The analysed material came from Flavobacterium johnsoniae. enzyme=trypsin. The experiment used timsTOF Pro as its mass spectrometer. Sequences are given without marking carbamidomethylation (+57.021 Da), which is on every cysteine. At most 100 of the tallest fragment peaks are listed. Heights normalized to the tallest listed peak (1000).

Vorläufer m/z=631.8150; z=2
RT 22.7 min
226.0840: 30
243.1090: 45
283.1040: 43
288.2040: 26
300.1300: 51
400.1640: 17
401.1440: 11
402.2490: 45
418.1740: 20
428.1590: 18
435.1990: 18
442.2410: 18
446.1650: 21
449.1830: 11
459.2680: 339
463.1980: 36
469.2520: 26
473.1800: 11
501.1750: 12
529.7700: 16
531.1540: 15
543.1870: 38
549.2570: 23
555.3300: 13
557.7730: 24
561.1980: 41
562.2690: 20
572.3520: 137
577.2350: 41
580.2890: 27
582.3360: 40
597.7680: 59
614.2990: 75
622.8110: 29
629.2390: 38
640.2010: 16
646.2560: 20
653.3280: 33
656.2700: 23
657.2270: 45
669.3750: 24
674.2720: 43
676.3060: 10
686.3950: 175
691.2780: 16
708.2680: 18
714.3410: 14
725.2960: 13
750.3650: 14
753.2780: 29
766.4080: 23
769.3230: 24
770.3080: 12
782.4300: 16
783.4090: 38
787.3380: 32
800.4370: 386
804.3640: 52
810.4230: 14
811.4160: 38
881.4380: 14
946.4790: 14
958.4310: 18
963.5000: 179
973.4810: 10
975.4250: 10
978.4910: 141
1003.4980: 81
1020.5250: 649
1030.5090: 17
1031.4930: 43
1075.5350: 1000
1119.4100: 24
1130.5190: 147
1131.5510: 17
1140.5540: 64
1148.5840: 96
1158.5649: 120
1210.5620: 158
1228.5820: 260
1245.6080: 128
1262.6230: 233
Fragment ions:
| m/z | ion |
|---|---|
| 288.2040 | y2 +LR |
| 402.2490 | y3 +N |
| 459.2680 | y4 +G |
| 572.3520 | y5 +I |
| 686.3950 | y6 +N |
| 800.4370 | y7 +N |
| 963.5000 | y8 +Y |
| 1020.5250 | y9 +G |
| 1148.5840 | y10 +Q |
| 243.1090 | b2 +NQ |
| 300.1300 | b3 +G |
| 463.1980 | b4 +Y |
| 577.2350 | b5 +N |
| 691.2780 | b6 +N |
| 804.3640 | b7 +I |
| 975.4250 | b9 +GN |
| 442.2410 | y4-NH3 |
| 555.3300 | y5-NH3 |
| 669.3750 | y6-NH3 |
| 783.4090 | y7-NH3 |
| 946.4790 | y8-NH3 |
| 1003.4980 | y9-NH3 |
| 1131.5510 | y10-NH3 |
| 226.0840 | b2-NH3 |
| 283.1040 | b3-NH3 |
| 446.1650 | b4-NH3 |
| 787.3380 | b7-NH3 |
| 435.1990 | a4 |
| 622.8110 | prec-H2O^2+ |
| 1262.6230 | prec |
Candidate: NQGYNNIGNLR (99%)
Mods: none
Formula: C52H83N19O18
Monoisotopic mass: 1261.6163 Da
Error: -0.7 ppm
Observed mass: 1261.615 Da
Likely also present: TSPPDLGAYQSK/2 at m/z 632.31, with y6 653.3280, y7 766.4080, y8 881.4380, y9 978.4910